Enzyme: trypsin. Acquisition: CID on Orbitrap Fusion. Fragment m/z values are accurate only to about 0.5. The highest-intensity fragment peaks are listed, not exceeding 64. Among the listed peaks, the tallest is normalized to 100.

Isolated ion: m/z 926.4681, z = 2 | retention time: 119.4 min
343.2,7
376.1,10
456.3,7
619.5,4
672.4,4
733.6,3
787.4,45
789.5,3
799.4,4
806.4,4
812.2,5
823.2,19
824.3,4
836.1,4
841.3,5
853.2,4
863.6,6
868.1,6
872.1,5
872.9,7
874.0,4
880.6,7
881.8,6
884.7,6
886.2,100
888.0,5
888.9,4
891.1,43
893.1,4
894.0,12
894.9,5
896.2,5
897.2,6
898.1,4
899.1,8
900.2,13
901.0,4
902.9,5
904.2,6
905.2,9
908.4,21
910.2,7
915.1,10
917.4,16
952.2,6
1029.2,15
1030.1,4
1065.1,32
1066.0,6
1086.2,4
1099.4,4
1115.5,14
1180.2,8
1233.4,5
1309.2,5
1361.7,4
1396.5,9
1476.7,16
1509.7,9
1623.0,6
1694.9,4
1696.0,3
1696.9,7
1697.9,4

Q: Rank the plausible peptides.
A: [TMT6plex]-LLSEDIEGFQDSNR [0.99]

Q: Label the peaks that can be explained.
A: 343.2 b1, 376.1 y3, 456.3 b2, 672.4 b4, 787.4 b5, 823.2 y7, 824.3 y7+i, 900.2 b6, 917.4 precursor-H2O(2+), 952.2 y8, 1029.2 b7, 1030.1 b7+i, 1065.1 y9, 1066.0 y9+i, 1180.2 y10, 1361.7 b10, 1396.5 y12, 1476.7 b11, 1509.7 y13